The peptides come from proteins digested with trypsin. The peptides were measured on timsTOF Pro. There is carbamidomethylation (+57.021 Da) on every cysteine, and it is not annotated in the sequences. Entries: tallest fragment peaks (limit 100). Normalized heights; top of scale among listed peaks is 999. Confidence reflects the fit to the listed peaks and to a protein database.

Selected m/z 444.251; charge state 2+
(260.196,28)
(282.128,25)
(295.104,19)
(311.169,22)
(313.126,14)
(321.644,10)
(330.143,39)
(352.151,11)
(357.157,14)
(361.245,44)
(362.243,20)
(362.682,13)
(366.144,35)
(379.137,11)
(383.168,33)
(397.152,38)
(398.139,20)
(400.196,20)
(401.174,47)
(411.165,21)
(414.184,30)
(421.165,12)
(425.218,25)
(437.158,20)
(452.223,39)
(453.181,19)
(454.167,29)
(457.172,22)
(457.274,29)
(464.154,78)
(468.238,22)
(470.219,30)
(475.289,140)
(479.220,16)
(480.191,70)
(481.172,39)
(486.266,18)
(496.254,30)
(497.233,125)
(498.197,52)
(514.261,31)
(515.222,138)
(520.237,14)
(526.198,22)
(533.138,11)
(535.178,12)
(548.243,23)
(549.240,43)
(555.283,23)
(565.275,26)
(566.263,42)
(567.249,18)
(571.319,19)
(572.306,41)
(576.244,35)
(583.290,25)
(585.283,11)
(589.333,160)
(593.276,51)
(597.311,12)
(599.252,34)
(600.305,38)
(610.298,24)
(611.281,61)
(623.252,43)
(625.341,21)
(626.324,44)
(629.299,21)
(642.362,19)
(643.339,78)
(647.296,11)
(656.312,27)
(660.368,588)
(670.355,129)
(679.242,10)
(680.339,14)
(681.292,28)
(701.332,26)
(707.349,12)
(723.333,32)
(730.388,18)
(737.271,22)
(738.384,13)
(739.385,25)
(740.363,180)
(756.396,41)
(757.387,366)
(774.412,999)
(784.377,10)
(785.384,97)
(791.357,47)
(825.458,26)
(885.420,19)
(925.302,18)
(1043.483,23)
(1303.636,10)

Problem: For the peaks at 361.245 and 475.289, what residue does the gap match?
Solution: The observed gap, 114.044, agrees with the residue mass of asparagine (N), 114.043.

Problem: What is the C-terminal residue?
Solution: Lysine [K].

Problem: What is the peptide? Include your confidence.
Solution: INANNTLK (confidence 0.99)

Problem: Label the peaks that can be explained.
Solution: y2 at 260.196 | internal-NNT at 330.143 | y3 at 361.245 | y4-H2O at 457.274 | y4 at 475.289 | y5-H2O at 571.319 | y5-NH3 at 572.306 | y5 at 589.333 | b6-H2O at 610.298 | b6-NH3 at 611.281 | y6-H2O at 642.362 | y6-NH3 at 643.339 | y6 at 660.368 | y7-H2O at 756.396 | y7-NH3 at 757.387 | y7 at 774.412

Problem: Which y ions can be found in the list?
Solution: y2, y3, y4, y5, y6 and y7.

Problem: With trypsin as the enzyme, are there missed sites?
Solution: Count: 0.

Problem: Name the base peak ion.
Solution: It is y7 at m/z 774.412: the last 7 residues (NANNTLK), charge 1+.

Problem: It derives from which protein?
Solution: Iron complex outermembrane recepter protein (SAMN05444388_10372, A0A1M5KGD8), residues 268 to 275.